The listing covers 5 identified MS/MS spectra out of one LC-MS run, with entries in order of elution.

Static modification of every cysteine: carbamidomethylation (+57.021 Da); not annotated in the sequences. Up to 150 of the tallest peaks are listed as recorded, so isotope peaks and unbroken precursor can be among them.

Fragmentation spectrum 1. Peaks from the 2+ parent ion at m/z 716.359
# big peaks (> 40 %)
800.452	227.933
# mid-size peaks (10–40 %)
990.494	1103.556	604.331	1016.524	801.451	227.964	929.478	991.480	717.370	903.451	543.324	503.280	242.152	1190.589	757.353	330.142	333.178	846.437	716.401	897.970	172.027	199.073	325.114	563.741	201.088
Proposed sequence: LGAAESGSSEPLGTR
Chance of being right: 0.90
Explained peaks: y10 990.494; y9 903.451; y5 543.324; b3 242.152; y12 1190.589; y8 846.437

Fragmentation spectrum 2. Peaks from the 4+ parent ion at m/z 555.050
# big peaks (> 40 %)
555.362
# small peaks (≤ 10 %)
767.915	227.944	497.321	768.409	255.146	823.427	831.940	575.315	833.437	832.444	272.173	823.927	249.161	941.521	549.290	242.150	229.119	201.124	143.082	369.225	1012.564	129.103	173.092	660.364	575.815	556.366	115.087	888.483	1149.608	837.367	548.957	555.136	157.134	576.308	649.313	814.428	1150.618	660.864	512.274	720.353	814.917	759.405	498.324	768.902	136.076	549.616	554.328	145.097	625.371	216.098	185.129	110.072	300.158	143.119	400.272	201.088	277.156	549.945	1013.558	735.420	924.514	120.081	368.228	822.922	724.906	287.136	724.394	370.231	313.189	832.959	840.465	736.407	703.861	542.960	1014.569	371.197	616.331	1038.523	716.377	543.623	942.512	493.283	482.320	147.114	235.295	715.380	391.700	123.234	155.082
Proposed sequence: AAVEALQSQAVHATSQQPPRK
Chance of being right: 0.99
Explained peaks: y14^2+ 767.915; y4 497.321; y7-17 823.427; y15^2+ 831.940; y10^2+ 575.315; y15^2+ isotope 832.444; y4^2+ 249.161; y8 941.521; b3 242.150; internal VE 229.119; internal VE-28 201.124; b2 143.082; y9 1012.564; y1-18 129.103; internal AT 173.092; y12^2+ 660.364; y10^2+ isotope 575.815; a2 115.087; y16^2+ 888.483; y10 1149.608; internal AL-28 157.134; y10 isotope 1150.618; y12^2+ isotope 660.864; y14^3+ 512.274; y14-17^2+ 759.405; y4 isotope 498.324; internal AT-28 145.097; y5 625.371; internal QS 216.098; internal AL 185.129; Imm-H 110.072; internal AVE 300.158; y3 400.272; internal EA 201.088; y15-18^2+ 822.922; internal SQA 287.136; y13^2+ 724.394; y5^2+ 313.189; y7 840.465; y6-17 736.407; b4 371.197; y17^3+ 616.331; y1 147.114; y13-18^2+ 715.380; internal AT-18 155.082

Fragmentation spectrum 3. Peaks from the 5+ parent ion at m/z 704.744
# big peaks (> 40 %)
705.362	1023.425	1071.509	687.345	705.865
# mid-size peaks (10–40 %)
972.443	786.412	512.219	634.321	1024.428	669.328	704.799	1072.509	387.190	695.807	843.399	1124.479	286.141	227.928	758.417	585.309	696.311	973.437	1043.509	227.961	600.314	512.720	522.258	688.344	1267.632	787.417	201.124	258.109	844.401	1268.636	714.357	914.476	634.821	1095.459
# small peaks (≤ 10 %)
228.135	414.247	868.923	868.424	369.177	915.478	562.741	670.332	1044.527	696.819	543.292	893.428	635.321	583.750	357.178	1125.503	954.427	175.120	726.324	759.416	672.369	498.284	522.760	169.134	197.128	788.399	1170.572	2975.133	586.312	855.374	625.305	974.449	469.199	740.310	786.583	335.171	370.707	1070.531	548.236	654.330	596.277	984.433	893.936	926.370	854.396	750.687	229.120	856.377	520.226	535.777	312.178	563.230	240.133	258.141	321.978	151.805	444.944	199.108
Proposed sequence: RGTVEGSVQEVQEEKEPEAGNPVVQEESSVHR
Chance of being right: 0.99
Explained peaks: b7 687.345; b8 786.412; b7-18 669.328; internal EEK 387.190; y7 843.399; internal VEG 286.141; a8 758.417; y5 585.309; b10 1043.509; b6 600.314; b10^2+ 522.258; b7 isotope 688.344; b8 isotope 787.417; internal EAG 258.109; y7 isotope 844.401; y6 714.357; b9 914.476; b4 414.247; internal EEK-18 369.177; b9 isotope 915.478; b7-18 isotope 670.332; b5 543.292; b16^2+ 893.428; internal VQE 357.178; y8-17 954.427; y1 175.120; a8 isotope 759.416; y4 498.284; b10^2+ isotope 522.760; y5 isotope 586.312; y11-17^2+ 625.305; b7-18^2+ 335.171; y9 1070.531; b16^2+ isotope 893.936; y20^3+ 750.687; y9^2+ 535.777; y2 312.178

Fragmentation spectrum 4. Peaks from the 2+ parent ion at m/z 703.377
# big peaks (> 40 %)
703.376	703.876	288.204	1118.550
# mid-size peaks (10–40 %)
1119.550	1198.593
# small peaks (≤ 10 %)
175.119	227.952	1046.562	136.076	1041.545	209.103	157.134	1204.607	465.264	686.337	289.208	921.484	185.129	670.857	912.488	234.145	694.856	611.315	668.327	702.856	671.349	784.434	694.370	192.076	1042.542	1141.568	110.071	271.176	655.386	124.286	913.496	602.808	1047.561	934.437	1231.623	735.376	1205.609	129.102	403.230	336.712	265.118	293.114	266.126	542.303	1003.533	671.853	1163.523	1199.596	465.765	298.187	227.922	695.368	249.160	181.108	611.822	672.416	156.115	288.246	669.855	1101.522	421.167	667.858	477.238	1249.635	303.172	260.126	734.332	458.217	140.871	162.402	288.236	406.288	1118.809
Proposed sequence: ALYEQEIRDLR
Chance of being right: 0.99
Explained peaks: parent^2+ 703.376; parent^2+ isotope 703.876; y2 288.204; b9 1118.550; b9 isotope 1119.550; y1 175.119; Imm-Y 136.076; a2 157.134; y9-17 1204.607; y7^2+ 465.264; y2 isotope 289.208; b2 185.129; y7-17 912.488; y9^2+ 611.315; y6-17 784.434; parent-18^2+ 694.370; y2-17 271.176; y5-17 655.386; y7-17 isotope 913.496; y9-17^2+ 602.808; b10 1231.623; y9-17 isotope 1205.609; y3 403.230; y5^2+ 336.712; internal YE-28 265.118; internal YE 293.114; y4-17 542.303; y7^2+ isotope 465.765; y9^2+ isotope 611.822; y5 672.416; b9-17 1101.522; y10^2+ 667.858; b4 477.238; b6 734.332

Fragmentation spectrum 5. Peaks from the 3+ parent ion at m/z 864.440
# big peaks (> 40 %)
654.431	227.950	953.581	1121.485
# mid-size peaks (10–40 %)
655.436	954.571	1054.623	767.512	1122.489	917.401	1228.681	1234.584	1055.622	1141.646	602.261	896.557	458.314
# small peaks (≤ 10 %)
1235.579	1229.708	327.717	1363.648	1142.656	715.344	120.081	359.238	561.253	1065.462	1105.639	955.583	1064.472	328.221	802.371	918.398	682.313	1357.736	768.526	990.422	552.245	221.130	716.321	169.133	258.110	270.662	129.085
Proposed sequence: TFSHELSDFGLESSTGEIPVVAIR
Chance of being right: 0.99
Explained peaks: y6 654.431; y9 953.581; b10 1121.485; y6 isotope 655.436; y10 1054.623; y7 767.512; b10 isotope 1122.489; b8 917.401; y12 1228.681; b11 1234.584; y10 isotope 1055.622; y11 1141.646; b5 602.261; y8 896.557; y4 458.314; b11 isotope 1235.579; y6^2+ 327.717; y11 isotope 1142.656; b6 715.344; Imm-F 120.081; y3 359.238; b10^2+ 561.253; b9 1064.472; y6^2+ isotope 328.221; b7 802.371; b8 isotope 918.398; b12^2+ 682.313; y13 1357.736; b10-18^2+ 552.245; a2 221.130

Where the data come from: Organisms in this study: Mus musculus and Heterocephalus glaber. The study asks how naked mole-rat hearts handle glycogen under anoxia and whether amylase protein is present in naked mole-rat and mouse organs. Heart, liver and brain homogenates from both species were separated by SDS-PAGE, and bands in the expected amylase size ranges were excised and analysed by proteomics to verify amylase. Recorded for this sample: extract: in-gel tryptic digest. Proteins were digested with trypsin. Fragmentation: HCD; instrument: Orbitrap Exploris 480.